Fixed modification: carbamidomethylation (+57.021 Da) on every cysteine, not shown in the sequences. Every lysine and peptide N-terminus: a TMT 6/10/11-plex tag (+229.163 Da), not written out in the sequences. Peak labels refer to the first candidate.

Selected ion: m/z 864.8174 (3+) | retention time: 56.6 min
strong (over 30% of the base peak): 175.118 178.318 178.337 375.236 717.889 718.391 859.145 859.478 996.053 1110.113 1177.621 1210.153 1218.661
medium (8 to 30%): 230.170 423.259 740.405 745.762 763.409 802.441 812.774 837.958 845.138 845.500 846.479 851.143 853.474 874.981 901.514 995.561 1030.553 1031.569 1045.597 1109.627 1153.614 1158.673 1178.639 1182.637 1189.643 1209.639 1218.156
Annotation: 175.118 is y1, 230.170 is tag ion, 375.236 is y3, 423.259 is b3 2+, 717.889 is y12 2+, 802.441 is y7, 837.958 is b10-NH3 2+, 845.500 is b3, 846.479 is b10 2+, 859.145 is p-NH3 3+, 859.478 is p-NH3 3+ M+1, 901.514 is y8, 995.561 is b13 2+, 1030.553 is y9, 1109.627 is b15 2+, 1158.673 is b6, 1177.621 is y10
Likeliest peptide: EKEIAETRFEVAQVESLR (very high)
Precursor mass error: -0.8 ppm | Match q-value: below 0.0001 | Source protein: Nucleoprotein TPR (TPR, P12270) | Position in protein: 1206-1223 | Measured neutral mass: 2591.430 Da | Residues whose order the peaks leave open: E1-E3, I4-E6, T7-R8, A12-Q13, V14-E15, S16-L17

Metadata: Source organism: Homo sapiens. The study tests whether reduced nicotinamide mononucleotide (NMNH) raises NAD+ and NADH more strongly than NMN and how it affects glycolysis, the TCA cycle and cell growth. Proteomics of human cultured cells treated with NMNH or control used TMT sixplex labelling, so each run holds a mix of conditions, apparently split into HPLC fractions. The digesting enzyme was trypsin. MS instrument: Orbitrap Fusion Lumos | fragmentation: HCD.